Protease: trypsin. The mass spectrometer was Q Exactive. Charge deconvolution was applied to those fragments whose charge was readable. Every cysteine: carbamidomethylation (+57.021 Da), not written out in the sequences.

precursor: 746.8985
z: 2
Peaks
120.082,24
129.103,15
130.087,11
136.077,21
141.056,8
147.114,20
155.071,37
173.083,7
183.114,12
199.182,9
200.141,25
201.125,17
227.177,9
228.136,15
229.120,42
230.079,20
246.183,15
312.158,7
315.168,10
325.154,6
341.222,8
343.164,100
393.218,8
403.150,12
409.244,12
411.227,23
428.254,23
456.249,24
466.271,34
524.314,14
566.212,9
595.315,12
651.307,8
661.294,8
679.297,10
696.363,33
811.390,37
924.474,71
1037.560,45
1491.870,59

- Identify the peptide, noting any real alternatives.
  LDNLLLDTEGYVK
Est. probability: 99%
Other contenders: none

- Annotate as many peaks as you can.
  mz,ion
129.103,y1-18
130.087,y1-17
136.077,imm Y
147.114,y1
199.182,int LL-28
200.141,int NL-28
201.125,a2
227.177,int LL
228.136,int NL
229.120,b2
230.079,int DN
246.183,y2
315.168,a3
325.154,b3-18
341.222,int NLL
343.164,b3
403.150,int DTEG
409.244,y3
428.254,a4
456.249,b4
466.271,y4
595.315,y5
696.363,y6
811.390,y7
924.474,y8
1037.560,y9

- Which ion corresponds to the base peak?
  For m/z 343.164, the assignment is b3: the first 3 residues (LDN), charge 1+.

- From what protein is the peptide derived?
  Serine/threonine-protein kinase N1 (PKN1, Q16512), residues 743 to 755.